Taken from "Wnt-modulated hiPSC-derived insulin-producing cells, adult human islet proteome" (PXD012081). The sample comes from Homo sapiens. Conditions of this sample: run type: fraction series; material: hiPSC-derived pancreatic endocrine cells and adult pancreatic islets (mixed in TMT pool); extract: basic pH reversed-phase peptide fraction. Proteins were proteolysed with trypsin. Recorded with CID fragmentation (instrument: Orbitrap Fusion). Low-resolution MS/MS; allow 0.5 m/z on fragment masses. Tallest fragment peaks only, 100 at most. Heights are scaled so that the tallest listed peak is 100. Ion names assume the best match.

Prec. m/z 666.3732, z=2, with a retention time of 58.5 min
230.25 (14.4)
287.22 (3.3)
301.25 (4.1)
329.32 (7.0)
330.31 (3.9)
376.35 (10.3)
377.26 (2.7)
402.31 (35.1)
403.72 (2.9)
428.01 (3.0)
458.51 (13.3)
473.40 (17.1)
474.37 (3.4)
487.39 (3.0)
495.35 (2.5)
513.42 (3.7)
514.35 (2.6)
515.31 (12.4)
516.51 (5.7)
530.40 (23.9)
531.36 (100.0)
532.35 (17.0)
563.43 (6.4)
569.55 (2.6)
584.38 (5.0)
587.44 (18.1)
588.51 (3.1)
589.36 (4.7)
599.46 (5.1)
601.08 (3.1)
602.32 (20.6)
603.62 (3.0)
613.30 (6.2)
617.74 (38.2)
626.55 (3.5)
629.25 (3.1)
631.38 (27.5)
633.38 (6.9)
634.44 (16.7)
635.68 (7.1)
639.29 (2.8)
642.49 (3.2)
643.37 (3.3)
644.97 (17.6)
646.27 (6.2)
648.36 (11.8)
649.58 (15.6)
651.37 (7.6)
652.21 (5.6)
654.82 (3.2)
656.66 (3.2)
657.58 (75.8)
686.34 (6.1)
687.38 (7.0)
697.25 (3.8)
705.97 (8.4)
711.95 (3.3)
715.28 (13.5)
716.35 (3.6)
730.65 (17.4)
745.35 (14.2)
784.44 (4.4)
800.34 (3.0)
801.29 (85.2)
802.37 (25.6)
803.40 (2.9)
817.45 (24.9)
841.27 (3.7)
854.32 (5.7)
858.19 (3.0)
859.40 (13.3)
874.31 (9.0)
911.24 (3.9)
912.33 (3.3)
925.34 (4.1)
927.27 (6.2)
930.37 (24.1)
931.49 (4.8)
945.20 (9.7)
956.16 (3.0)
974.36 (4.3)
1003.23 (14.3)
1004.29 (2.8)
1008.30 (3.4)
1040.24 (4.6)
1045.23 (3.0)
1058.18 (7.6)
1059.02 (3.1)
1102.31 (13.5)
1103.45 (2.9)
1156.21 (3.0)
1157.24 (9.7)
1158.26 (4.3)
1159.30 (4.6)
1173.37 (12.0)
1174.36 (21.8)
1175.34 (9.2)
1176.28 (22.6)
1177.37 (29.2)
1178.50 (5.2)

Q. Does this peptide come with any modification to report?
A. The answer is yes: a TMT 6/10/11-plex tag on the N-terminus.

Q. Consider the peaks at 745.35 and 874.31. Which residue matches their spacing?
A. Delta = 128.96; match: glutamate (E) (residue mass 129.04).

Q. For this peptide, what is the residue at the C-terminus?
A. Residue: arginine (R).

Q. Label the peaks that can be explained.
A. 531.36 y5, 646.27 y6, 745.35 y7, 874.31 y8, 1003.23 y9, 329.32 b1, 587.44 b3, 686.34 b4, 801.29 b5, 629.25 y6-NH3, 301.25 a1, 657.58 precursor-H2O^2+, 532.35 y5 isotope, 588.51 b3 isotope, 802.37 b5 isotope, 1004.29 y9 isotope

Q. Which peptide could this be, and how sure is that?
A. [+229.1629]-VEEVDGSLVR
Assignment confidence: 0.99

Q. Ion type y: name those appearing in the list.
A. y5, y6, y7, y8 and y9.